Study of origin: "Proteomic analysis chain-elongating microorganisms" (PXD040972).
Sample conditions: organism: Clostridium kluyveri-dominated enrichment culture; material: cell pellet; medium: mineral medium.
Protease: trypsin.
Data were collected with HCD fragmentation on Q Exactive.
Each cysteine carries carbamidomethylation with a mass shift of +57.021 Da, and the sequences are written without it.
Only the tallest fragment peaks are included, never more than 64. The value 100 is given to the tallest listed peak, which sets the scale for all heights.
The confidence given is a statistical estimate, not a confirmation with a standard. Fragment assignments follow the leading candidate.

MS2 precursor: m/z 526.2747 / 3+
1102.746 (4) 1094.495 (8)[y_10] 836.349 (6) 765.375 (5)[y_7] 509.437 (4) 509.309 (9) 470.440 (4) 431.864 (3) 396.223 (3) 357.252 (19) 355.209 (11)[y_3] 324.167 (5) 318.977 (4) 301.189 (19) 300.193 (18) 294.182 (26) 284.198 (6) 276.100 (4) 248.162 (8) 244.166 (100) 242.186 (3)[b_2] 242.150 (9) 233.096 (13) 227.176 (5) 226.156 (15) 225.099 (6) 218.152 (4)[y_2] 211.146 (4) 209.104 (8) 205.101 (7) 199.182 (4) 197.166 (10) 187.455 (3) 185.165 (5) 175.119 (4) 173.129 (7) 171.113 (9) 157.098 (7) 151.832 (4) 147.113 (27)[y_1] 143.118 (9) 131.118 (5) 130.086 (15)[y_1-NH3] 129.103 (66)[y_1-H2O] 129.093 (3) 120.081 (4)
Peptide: KILQAEEGDTHHAK [probable]
Mods: none; Elemental formula: C67H109N21O23; Calculated monoisotopic mass: 1575.8005 Da; Mass error: +1.1 ppm; Share of listed intensity explained: 27%; Cleavages seen: 6 of 13; Precursor neutral mass: 1575.802 Da; Order not fixed by the main ion series: K1-I2, L3-Q4, A5-E7, G8-H11